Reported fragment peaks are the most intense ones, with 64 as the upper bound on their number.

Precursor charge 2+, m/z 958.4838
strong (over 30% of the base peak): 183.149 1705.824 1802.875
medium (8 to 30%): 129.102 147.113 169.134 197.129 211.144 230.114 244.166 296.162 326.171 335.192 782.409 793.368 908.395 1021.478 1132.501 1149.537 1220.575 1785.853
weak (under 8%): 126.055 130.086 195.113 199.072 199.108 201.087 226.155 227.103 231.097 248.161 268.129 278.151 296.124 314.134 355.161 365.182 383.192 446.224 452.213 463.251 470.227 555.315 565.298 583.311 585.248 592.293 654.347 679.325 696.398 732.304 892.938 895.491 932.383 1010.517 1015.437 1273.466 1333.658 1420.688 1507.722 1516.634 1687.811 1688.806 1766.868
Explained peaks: {"129.10": "y1-H2O", "130.09": "y1-NH3", "147.11": "y1", "183.15": "a2", "195.11": "internal PP", "199.11": "internal PT", "211.14": "b2", "248.16": "y2", "278.15": "internal PPT-H2O", "296.16": "internal PPT", "335.19": "y3", "383.19": "internal PPTS", "446.22": "y4-NH3", "463.25": "y4", "470.23": "internal PPTSS", "555.32": "a6", "565.30": "b6-H2O", "583.31": "b6", "592.29": "y5", "679.33": "y6", "696.40": "b7", "793.37": "y7", "892.94": "y17-H2O²⁺", "895.49": "b9", "908.40": "y8", "1021.48": "y9", "1132.50": "y10-NH3", "1149.54": "y10", "1220.58": "y11", "1333.66": "y12", "1420.69": "y13", "1507.72": "y14", "1687.81": "y16-H2O", "1688.81": "y16-NH3", "1705.82": "y16", "1785.85": "y17-NH3", "1802.88": "y17"}
Assignment: IPPTSSLAQIDNSEQSTK
ID confidence: 99%
Modifications: none
Calculated monoisotopic mass: 1914.9535 Da
Explained intensity: 73%
Measured neutral mass: 1914.953 Da

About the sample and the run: The study covers Spodoptera frugiperda and Trichoplusia ni. Experimental condition: strain: Sf21; material: cells; extract: tryptic peptides, high pH reversed-phase prefractionated; method: MaxQuant Andromeda peak list, HCD FTMS. Peptides were produced with trypsin as the protease. Multiply charged fragments may be listed at their singly charged m/z, since the data were charge-deconvoluted.